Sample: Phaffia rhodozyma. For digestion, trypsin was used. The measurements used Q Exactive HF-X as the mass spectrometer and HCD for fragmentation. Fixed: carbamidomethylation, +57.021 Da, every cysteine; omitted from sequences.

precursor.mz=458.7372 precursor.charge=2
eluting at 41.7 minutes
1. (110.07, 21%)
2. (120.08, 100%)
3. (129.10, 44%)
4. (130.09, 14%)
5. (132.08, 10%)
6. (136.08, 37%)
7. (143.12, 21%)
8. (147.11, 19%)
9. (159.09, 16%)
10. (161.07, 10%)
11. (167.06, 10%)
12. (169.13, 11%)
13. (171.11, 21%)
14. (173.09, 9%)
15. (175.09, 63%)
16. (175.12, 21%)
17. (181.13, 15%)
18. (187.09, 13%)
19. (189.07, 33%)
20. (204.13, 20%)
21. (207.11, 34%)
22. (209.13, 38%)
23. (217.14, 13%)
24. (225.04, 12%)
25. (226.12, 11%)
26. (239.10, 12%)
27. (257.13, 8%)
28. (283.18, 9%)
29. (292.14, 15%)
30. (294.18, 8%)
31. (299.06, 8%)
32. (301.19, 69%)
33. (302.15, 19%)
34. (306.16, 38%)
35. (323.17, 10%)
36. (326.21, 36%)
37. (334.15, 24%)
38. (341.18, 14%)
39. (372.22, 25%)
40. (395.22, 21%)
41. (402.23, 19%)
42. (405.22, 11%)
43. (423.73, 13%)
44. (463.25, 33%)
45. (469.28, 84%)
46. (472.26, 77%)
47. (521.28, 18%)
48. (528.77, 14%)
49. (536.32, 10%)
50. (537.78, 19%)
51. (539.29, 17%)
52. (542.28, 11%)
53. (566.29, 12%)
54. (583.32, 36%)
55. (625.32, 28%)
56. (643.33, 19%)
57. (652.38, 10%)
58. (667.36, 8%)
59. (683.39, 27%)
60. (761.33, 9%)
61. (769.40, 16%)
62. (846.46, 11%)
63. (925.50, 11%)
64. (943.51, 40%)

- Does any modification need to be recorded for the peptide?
  No, none.

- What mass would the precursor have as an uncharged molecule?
  915.460 Da, obtained as 2 × (m/z − 1.00728).

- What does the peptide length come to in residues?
  Residue count: 7.

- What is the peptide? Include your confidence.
    FWNPPQK - 0.99

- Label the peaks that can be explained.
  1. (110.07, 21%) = ?
2. (120.08, 100%) = imm(F)
3. (129.10, 44%) = y1-H2O+
4. (130.09, 14%) = y1-NH3+
5. (132.08, 10%) = ?
6. (136.08, 37%) = ?
7. (143.12, 21%) = ?
8. (147.11, 19%) = y1+
9. (159.09, 16%) = imm(W)
10. (161.07, 10%) = ?
11. (167.06, 10%) = ?
12. (169.13, 11%) = ?
13. (171.11, 21%) = ?
14. (173.09, 9%) = ?
15. (175.09, 63%) = ?
16. (175.12, 21%) = ?
17. (181.13, 15%) = ?
18. (187.09, 13%) = ?
19. (189.07, 33%) = ?
20. (204.13, 20%) = ?
21. (207.11, 34%) = ?
22. (209.13, 38%) = ?
23. (217.14, 13%) = ?
24. (225.04, 12%) = ?
25. (226.12, 11%) = ?
26. (239.10, 12%) = ?
27. (257.13, 8%) = ?
28. (283.18, 9%) = ?
29. (292.14, 15%) = ?
30. (294.18, 8%) = ?
31. (299.06, 8%) = ?
32. (301.19, 69%) = ?
33. (302.15, 19%) = ?
34. (306.16, 38%) = a2+
35. (323.17, 10%) = int. PPQ
36. (326.21, 36%) = ?
37. (334.15, 24%) = b2+
38. (341.18, 14%) = ?
39. (372.22, 25%) = y3+
40. (395.22, 21%) = ?
41. (402.23, 19%) = ?
42. (405.22, 11%) = ?
43. (423.73, 13%) = ?
44. (463.25, 33%) = ?
45. (469.28, 84%) = y4+
46. (472.26, 77%) = ?
47. (521.28, 18%) = ?
48. (528.77, 14%) = ?
49. (536.32, 10%) = ?
50. (537.78, 19%) = ?
51. (539.29, 17%) = ?
52. (542.28, 11%) = ?
53. (566.29, 12%) = y5-NH3+
54. (583.32, 36%) = y5+
55. (625.32, 28%) = ?
56. (643.33, 19%) = ?
57. (652.38, 10%) = ?
58. (667.36, 8%) = ?
59. (683.39, 27%) = ?
60. (761.33, 9%) = ?
61. (769.40, 16%) = y6+
62. (846.46, 11%) = ?
63. (925.50, 11%) = ?
64. (943.51, 40%) = ?
Probably co-isolated: MGIMPGHIHTPGK [z=3] - b2+ 189.07, y2+ 204.13, y3+ 301.19, b3+ 302.15, y4+ 402.23, y5+ 539.29, y6+ 652.38, y8+ 846.46, y9+ 943.51